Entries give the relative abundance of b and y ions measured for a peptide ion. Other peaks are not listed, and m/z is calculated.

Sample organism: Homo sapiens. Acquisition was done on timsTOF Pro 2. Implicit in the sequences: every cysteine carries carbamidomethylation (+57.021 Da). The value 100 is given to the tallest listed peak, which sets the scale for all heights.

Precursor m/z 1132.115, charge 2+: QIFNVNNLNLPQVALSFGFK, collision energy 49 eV
351.203 78 y3
498.271 80 y4
503.261 74 b4
585.303 77 y5
602.330 68 b5
698.387 72 y6
716.373 40 b6
769.424 96 y7
830.416 88 b7
868.493 53 y8
943.500 83 b8
996.551 53 y9
1057.542 83 b9
1093.604 50 y10
1170.627 64 b10
1206.688 65 y11
1494.806 10 b13
1547.858 71 y14
1661.901 100 y15

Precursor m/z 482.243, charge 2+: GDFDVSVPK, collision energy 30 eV
244.166 77 y2
430.266 65 y4
529.334 100 y5
621.251 39 b6
644.361 67 y6
791.430 50 y7

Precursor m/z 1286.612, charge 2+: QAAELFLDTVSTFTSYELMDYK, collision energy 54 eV
513.267 77 b5
556.244 64 y4
660.335 47 b6
669.328 82 y5
773.419 46 b7
798.370 100 y6
888.446 52 b8
989.494 76 b9
1088.562 47 b10
1276.642 37 b12
1296.582 26 y10
1423.710 8 b13
1484.661 8 y12

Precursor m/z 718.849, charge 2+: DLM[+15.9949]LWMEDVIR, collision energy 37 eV
376.154 75 b3
489.238 81 b4
502.298 100 y4
631.341 70 y5
762.381 64 y6
948.461 49 y7
1061.545 24 y8

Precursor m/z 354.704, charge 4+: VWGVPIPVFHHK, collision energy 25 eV
284.172 100 y2
286.155 45 b2
343.176 39 b3
382.714 62 y6++
421.231 44 y3
442.245 59 b4
539.298 59 b5
568.299 66 y4
667.367 41 y5
764.420 31 y6

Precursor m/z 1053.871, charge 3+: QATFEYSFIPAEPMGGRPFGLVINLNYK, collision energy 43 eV
310.176 55 y2
448.219 74 b4
537.303 100 y4
577.262 32 b5
740.325 67 b6
827.357 17 b7
863.499 60 y7
888.485 69 y16++
974.425 20 b8
988.525 62 y18++
1037.051 95 y19++
1064.004 7 b19++
1087.510 52 b9
1093.593 65 y20++
1149.057 68 b21++
1210.643 64 y22++
1255.133 50 b23++
1277.725 46 y11
1292.175 49 y23++
1356.696 59 y24++
1430.231 41 y25++
1480.754 63 y26++

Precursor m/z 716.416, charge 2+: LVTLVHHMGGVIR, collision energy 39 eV
444.293 61 y4
501.314 100 y5
632.355 79 y6
663.419 62 b6
769.414 47 y7
906.473 73 y8
1005.541 90 y9

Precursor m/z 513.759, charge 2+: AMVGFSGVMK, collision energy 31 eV
377.222 19 y3
434.243 22 y4
521.275 12 y5
650.297 19 b7
668.344 15 y6
725.365 100 y7
824.433 24 y8
880.406 19 b9

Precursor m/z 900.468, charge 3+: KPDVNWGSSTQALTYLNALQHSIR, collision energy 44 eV
375.235 29 y3
377.222 72 y6++
399.201 4 b7++
469.762 54 y8++
512.294 70 y4
526.304 44 y9++
554.293 21 b5
600.786 38 b11++
607.836 44 y10++
636.304 50 b12++
640.353 33 y5
658.359 41 y11++
692.846 40 b13++
714.902 40 y12++
740.373 40 b6
743.370 55 b14++
750.420 26 y13++
753.437 43 y6
797.394 18 b7
824.474 30 y7
824.902 38 b15++
864.973 4 y15++
881.444 59 b16++
884.426 41 b8
908.489 4 y16++
938.465 35 b17++
938.517 100 y8
952.005 41 y17++
971.458 26 b9
973.984 18 b18++
980.516 44 y18++
1051.601 27 y9
1073.556 40 y19++
1094.555 22 b20++
1130.577 40 y20++
1180.111 51 y21++
1200.564 8 b11
1214.664 44 y10
1237.625 34 y22++
1271.601 12 b12
1315.712 20 y11
1384.686 25 b13
1428.796 4 y12
1648.797 11 b15

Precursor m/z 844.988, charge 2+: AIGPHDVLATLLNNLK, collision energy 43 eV
242.150 54 b3
260.197 40 y2
374.240 62 y3
476.262 64 b5
488.283 55 y4
591.289 64 b6
601.367 74 y5
690.357 77 b7
714.451 70 y6
803.441 100 b8
815.499 82 y7
874.478 65 b9
886.536 92 y8
975.526 75 b10
999.620 91 y9
1088.610 48 b11
1098.688 40 y10
1201.694 50 b12
1213.715 22 y11
1315.737 14 b13
1350.774 42 y12
1504.848 35 y14
1542.864 36 b15

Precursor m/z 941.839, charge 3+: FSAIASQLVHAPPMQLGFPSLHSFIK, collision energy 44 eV
306.145 80 b3
407.265 60 y3
419.229 45 b4
464.766 59 y8++
490.266 57 b5
494.297 70 y4
538.300 54 y9++
563.306 75 b11++
566.811 60 y10++
577.298 21 b6
611.833 73 b12++
623.353 54 y11++
631.356 59 y5
660.359 85 b13++
687.382 51 y12++
705.357 49 b7
789.909 59 b15++
801.429 78 y14++
818.441 70 b8
831.472 29 y7
846.451 51 b16++
849.955 40 y15++
874.961 64 b17++
885.474 48 y16++
917.509 43 b9
928.525 100 y8
954.003 93 y17++
1003.538 14 y18++
1040.538 53 b20++
1054.568 20 b10
1060.080 59 y19++
1075.594 34 y9
1125.605 79 b11
1132.615 62 y10
1165.609 54 b22++
1167.625 71 y21++
1203.144 56 y22++
1222.658 38 b12
1245.699 6 y11
1259.686 63 y23++
1338.720 40 y25++
1339.202 61 b25++
1373.758 49 y12
1450.751 15 b14

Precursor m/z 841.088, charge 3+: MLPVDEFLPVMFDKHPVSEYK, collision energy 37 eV
245.132 42 b2
310.176 47 y2
430.219 52 y7++
526.251 54 y4
556.280 40 b5
625.314 32 y10++
625.319 38 y5
685.323 40 b6
690.834 47 y11++
722.372 68 y6
788.895 58 y13++
832.391 6 b7
859.431 32 y7
900.447 14 b15++
918.971 70 y15++
945.475 13 b8
983.493 38 y16++
987.526 27 y8
1041.006 100 y17++
1042.023 51 b18++
1042.528 43 b9
1090.540 81 y18++
1102.553 26 y9
1139.067 55 y19++
1141.596 77 b10
1249.621 46 y10
1272.637 33 b11
1576.783 25 y13